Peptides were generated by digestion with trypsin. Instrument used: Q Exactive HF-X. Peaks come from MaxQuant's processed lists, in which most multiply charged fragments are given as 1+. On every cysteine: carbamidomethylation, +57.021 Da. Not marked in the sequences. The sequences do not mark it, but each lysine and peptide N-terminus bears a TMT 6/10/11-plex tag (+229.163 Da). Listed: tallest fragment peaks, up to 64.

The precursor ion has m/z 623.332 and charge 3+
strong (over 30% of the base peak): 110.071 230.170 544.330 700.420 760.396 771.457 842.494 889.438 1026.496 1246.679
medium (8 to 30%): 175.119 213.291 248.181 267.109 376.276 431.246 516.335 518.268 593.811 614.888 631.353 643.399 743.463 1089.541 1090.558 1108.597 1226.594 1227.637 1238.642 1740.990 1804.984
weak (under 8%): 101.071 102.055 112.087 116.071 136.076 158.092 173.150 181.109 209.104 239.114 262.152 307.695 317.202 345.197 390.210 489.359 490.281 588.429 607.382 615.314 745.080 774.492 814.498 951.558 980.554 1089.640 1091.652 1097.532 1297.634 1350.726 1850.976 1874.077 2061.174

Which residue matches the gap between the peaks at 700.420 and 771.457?
It works out to 71.037, which fits alanine (A) (residue mass 71.037).

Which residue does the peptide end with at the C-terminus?
Residue: arginine (R).

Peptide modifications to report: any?
Modifications to report: none.

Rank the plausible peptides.
SNLVGAAHEELQQSR
Confidence: 0.99

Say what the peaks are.
175.119 [y1], 262.152 [y2], 390.210 [y3], 518.268 [y4], 631.353 [y5], 760.396 [y6], 889.438 [y7], 1026.496 [y8], 1097.532 [y9], 317.202 [b1], 431.246 [b2], 544.330 [b3], 643.399 [b4], 700.420 [b5], 771.457 [b6], 842.494 [b7], 490.281 [b8 2+], 1108.597 [b9], 1350.726 [b11], 158.092 [y1-NH3], 516.335 [a3], 743.463 [a6], 814.498 [a7], 181.109 [internal AH-CO], 209.104 [internal AH], 239.114 [internal HE-CO], 267.109 [internal HE], 101.071 [Q immonium], 102.055 [E immonium], 110.071 [H immonium], 112.087 [R-NH3 immonium], 230.170 [intact tag]